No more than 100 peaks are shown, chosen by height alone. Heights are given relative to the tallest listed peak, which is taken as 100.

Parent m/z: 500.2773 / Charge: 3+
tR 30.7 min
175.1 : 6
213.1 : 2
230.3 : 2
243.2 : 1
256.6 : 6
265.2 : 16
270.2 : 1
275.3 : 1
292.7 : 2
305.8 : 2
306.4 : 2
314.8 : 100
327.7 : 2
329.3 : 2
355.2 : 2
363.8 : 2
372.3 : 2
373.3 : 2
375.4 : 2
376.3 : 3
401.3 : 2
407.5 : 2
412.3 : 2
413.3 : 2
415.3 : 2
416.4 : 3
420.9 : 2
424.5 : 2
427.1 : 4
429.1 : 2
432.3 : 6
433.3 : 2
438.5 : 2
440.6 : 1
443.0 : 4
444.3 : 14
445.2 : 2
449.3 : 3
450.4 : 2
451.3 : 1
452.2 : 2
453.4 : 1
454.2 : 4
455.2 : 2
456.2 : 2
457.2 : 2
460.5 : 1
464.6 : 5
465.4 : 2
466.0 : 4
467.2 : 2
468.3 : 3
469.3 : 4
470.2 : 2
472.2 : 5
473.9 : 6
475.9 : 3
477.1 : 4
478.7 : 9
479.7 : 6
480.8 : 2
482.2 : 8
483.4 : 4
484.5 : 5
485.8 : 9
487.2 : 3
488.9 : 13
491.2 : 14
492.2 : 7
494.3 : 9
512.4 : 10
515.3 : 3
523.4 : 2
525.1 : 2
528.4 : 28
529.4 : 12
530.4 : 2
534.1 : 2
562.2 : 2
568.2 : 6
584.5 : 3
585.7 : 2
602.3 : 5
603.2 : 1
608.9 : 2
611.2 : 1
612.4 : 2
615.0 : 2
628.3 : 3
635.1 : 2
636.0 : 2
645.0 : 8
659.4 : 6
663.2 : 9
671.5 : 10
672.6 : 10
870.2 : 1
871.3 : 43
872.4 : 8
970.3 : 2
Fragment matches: y1 (175.1), y4++ (265.2), y5++ (314.8), a2 (416.4), y7++ (420.9), y3 (432.3), y3 iso1 (433.3), b2 (444.3), b2 iso1 (445.2), y8++ (449.3), b8++ (485.8), precursor-H2O+++ (494.3), y4-NH3 (512.4), b3 (515.3), y10++ (528.4), b4 (602.3), b4 iso1 (603.2), b5 (659.4), b11++ (663.2), b7 (871.3), b7 iso1 (872.4)
Call: [TMT6plex]-VDASGPDVPTRR (confidence 99%)
Mods: a TMT 6/10/11-plex tag on the N-terminus | Elemental formula: C60[13C]4H108N19[15N]O21 | Share of listed intensity explained: 52% | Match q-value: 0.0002 | Neutral mass: 1497.810 Da

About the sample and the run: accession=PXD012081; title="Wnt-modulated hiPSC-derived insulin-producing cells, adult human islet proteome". The sample analysed here came from Homo sapiens. The sample: run type: fraction series; material: hiPSC-derived pancreatic endocrine cells and adult pancreatic islets (mixed in TMT pool); extract: basic pH reversed-phase peptide fraction. The peptides result from digestion with trypsin. Fragmentation was carried out by CID, with Orbitrap Fusion as the instrument. Fragment m/z values are accurate only to about 0.5.